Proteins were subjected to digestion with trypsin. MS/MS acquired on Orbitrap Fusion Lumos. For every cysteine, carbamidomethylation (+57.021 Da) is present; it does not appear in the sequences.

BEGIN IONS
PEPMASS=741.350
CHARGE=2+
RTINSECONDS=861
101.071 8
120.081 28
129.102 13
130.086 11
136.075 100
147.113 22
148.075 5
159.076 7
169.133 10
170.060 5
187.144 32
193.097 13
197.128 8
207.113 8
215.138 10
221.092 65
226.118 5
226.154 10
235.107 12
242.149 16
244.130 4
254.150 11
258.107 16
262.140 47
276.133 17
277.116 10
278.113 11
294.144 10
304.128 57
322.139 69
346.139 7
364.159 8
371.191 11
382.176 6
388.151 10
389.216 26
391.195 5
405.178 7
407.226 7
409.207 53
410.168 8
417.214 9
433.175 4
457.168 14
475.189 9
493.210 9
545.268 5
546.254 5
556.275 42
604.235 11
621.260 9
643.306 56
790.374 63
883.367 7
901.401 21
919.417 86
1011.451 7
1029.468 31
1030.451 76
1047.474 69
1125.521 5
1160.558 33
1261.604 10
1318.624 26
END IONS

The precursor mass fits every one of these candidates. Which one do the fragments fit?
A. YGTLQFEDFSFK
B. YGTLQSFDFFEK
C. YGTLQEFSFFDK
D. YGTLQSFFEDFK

The answer is C, YGTLQEFSFFDK.

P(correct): 99%
Fragment assignments: Imm-Q at 101.071; Imm-F at 120.081; y1-18 at 129.102; y1-17 at 130.086; Imm-Y at 136.075; y1 at 147.113; int(GT) at 159.076; int(TL-28) at 187.144; a2 at 193.097; int(TL-18) at 197.128; int(FS-28) at 207.113; int(TL) at 215.138; b2 at 221.092; int(FS) at 235.107; int(LQ) at 242.149; y2-18 at 244.130; int(QE) at 258.107; y2 at 262.140; int(EF) at 277.116; a3 at 294.144; b3-18 at 304.128; b3 at 322.139; int(LQE) at 371.191; int(FSF) at 382.176; y3-18 at 391.195; int(QEF) at 405.178; y3 at 409.207; int(FFD) at 410.168; b4-18 at 417.214; b5-18 at 545.268; b5-17 at 546.254; y4 at 556.275; y5 at 643.306; y6 at 790.374; y7-18 at 901.401; y7 at 919.417; y8-18 at 1029.468; y8-17 at 1030.451; y8 at 1047.474; y9 at 1160.558; y10 at 1261.604; y11 at 1318.624